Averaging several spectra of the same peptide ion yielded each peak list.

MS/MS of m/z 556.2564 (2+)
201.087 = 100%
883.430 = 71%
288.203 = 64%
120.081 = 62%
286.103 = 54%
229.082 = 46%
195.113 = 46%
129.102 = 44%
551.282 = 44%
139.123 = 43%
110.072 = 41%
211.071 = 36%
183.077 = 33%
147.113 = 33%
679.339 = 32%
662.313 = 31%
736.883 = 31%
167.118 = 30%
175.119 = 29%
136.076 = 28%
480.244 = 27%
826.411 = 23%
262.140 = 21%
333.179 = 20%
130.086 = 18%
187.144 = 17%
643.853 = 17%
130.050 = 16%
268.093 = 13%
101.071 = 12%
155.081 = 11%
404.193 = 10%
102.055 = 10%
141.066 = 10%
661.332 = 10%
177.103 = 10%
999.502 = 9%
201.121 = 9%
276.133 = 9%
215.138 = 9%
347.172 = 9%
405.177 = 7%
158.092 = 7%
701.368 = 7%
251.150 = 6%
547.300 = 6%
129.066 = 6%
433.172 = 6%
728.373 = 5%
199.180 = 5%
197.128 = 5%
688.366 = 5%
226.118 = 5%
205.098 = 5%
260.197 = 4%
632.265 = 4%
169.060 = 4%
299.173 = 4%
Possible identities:
- [Acetyl]-DAGFQAFADK - very strong
Formula: C50H70N12O17 | From protein: Elongation factor Ts (tsf, P0A6P1) | Protein positions: 86-95 | Order not fixed by the main ion series: D1-A2
Fragment annotation:
m/z 201.087: a2
m/z 883.430: y8
m/z 120.081: imm(F)
m/z 286.103: b3
m/z 229.082: b2
m/z 129.102: y1-18
m/z 551.282: y5
m/z 211.071: b2-18
m/z 147.113: y1
m/z 679.339: y6
m/z 662.313: y6-17
m/z 480.244: y4
m/z 826.411: y7
m/z 262.140: y2
m/z 333.179: y3
m/z 130.086: y1-17
m/z 130.050: a1
m/z 268.093: b3-18
m/z 101.071: imm(Q)
m/z 404.193: int(AGFQ)
m/z 661.332: y6-18
m/z 177.103: int(GF-28)
m/z 276.133: int(FQ)
m/z 347.172: int(FQA)
m/z 405.177: a4
m/z 129.066: int(AG)
m/z 433.172: b4
m/z 205.098: int(GF)
m/z 632.265: b6

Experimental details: Sample organism: Escherichia coli. Fragmentation was done with HCD.